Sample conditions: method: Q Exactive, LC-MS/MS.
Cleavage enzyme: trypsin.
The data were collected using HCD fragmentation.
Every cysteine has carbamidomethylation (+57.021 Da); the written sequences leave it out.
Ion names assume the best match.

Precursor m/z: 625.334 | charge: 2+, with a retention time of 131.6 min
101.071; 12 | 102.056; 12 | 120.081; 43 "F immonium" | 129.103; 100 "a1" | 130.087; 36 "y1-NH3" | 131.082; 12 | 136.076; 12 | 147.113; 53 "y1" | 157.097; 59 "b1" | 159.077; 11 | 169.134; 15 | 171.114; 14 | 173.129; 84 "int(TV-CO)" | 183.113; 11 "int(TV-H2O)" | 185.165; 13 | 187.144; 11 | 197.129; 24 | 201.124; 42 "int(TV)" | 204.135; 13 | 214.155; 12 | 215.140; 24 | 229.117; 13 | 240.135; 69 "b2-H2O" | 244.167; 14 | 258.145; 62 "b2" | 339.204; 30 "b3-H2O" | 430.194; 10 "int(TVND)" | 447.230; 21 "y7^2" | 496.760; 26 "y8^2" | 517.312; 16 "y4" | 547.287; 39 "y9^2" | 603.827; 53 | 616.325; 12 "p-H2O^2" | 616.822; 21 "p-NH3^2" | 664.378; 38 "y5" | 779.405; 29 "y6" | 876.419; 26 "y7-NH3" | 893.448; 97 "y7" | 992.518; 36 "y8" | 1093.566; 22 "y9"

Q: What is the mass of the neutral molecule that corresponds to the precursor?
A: By the relation M = (m/z − 1.00728) × 2, M is 1248.653 Da.

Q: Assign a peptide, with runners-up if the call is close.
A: [Carbamyl]-LTVNDFVRDK
ID confidence: 99%

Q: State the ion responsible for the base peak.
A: At m/z 129.103 the ion is a1, which denotes the first residue (L), charge 1+, minus CO.

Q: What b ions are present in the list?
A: b1 and b2.

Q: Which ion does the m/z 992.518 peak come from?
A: m/z 992.518 = y8; the last 8 residues (VNDFVRDK), charge 1+.

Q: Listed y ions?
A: y1, y4, y5, y6, y7, y8 and y9.